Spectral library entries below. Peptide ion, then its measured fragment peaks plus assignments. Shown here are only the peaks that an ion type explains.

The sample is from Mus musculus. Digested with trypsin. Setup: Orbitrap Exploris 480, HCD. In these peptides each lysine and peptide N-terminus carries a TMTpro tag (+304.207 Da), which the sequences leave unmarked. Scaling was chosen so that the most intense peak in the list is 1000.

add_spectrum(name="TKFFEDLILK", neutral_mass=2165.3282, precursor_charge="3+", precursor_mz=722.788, peakList=[
    (120.081,198,"Imm-F"),
    (305.214,285,"whole tag"),
    (406.263,102,"b1"),
    (451.320,585,"y1"),
    (493.322,94,"b3 2+"),
    (564.406,494,"y2"),
    (566.859,76,"b4 2+"),
    (631.378,101,"b5 2+"),
    (677.491,193,"y3"),
    (688.892,1000,"b6 2+"),
    (745.434,336,"b7 2+"),
    (790.577,169,"y4"),
    (801.977,133,"b8 2+"),
    (905.604,78,"y5"),
    (1376.775,147,"b6"),
    (1489.863,63,"b7")
])
P(correct): 0.99

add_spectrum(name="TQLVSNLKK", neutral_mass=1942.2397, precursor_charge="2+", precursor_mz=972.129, peakList=[
    (305.214,439,"whole tag"),
    (378.267,94,"a1"),
    (406.262,509,"b1"),
    (451.320,684,"y1"),
    (506.326,94,"a2"),
    (516.311,123,"b2-H2O"),
    (534.322,736,"b2"),
    (599.395,136,"y5 2+"),
    (619.412,265,"a3"),
    (647.406,1000,"b3"),
    (718.480,133,"a4"),
    (746.475,786,"b4"),
    (833.507,245,"b5"),
    (883.624,562,"y2"),
    (929.540,97,"b6-H2O"),
    (947.551,349,"b6"),
    (963.124,118,"precursor-H2O 2+"),
    (963.617,198,"precursor-NH3 2+"),
    (996.709,297,"y3"),
    (1060.635,325,"b7"),
    (1110.752,261,"y4"),
    (1197.783,804,"y5"),
    (1296.852,306,"y6"),
    (1409.942,138,"y7"),
    (1492.937,174,"b8"),
    (1537.996,135,"y8")
])
P(correct): 0.99

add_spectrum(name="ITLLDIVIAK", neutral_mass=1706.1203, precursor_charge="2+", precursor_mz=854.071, peakList=[
    (187.145,49,"internal TL-CO"),
    (215.139,74,"internal TL"),
    (229.119,41,"internal LD"),
    (305.215,330,"whole tag"),
    (328.187,43,"internal DIV"),
    (342.203,98,"internal LLD"),
    (390.304,361,"a1"),
    (418.299,629,"b1"),
    (441.272,50,"internal LDIV"),
    (443.251,120,"internal TLLD"),
    (451.321,431,"y1"),
    (501.337,74,"b2-H2O"),
    (519.348,416,"b2"),
    (522.359,452,"y2"),
    (604.438,89,"a3"),
    (614.422,95,"b3-H2O"),
    (632.433,375,"b3"),
    (635.444,325,"y3"),
    (717.523,36,"a4"),
    (734.513,191,"y4"),
    (745.518,209,"b4"),
    (847.597,106,"y5"),
    (860.545,1000,"b5"),
    (945.636,51,"a6"),
    (962.625,88,"y6"),
    (973.629,351,"b6"),
    (1072.698,252,"b7"),
    (1075.709,48,"y7"),
    (1185.782,65,"b8")
])
P(correct): 0.99